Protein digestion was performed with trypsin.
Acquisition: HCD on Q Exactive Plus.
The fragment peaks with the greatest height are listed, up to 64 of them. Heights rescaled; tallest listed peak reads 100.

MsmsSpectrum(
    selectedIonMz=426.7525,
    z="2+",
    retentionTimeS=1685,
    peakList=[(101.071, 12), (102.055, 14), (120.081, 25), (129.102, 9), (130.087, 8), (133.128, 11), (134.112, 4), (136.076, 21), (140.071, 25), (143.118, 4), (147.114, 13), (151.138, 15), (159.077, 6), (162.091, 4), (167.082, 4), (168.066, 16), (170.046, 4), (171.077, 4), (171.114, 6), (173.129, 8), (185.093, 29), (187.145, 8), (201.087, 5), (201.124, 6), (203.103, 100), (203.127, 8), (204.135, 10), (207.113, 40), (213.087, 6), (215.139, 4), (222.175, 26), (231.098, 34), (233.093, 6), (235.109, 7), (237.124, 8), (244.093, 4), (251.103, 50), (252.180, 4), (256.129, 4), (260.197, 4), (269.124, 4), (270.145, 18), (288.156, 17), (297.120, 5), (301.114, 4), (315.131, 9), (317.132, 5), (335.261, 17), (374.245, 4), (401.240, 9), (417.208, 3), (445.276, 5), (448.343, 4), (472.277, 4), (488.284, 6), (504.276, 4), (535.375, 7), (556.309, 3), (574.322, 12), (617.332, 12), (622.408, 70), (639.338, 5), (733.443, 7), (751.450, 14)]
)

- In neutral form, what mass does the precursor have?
  Take the m/z, subtract 1.00728, multiply what remains by 2, and you get 851.490 Da.

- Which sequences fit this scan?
  TESSLLAK[Label:2H(4)] (0.99)

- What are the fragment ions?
  151.14	y1
222.18	y2
335.26	y3
448.34	y4
535.38	y5
622.41	y6
751.45	y7
231.10	b2
133.13	y1-H2O
134.11	y1-NH3
733.44	y7-H2O
213.09	b2-H2O
203.10	a2
270.15	internal SSL-H2O
288.16	internal SSL
401.24	internal SSLL
102.06	imm(E)

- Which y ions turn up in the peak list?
  y1, y2, y3, y4, y5, y6 and y7.

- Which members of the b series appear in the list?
  b2.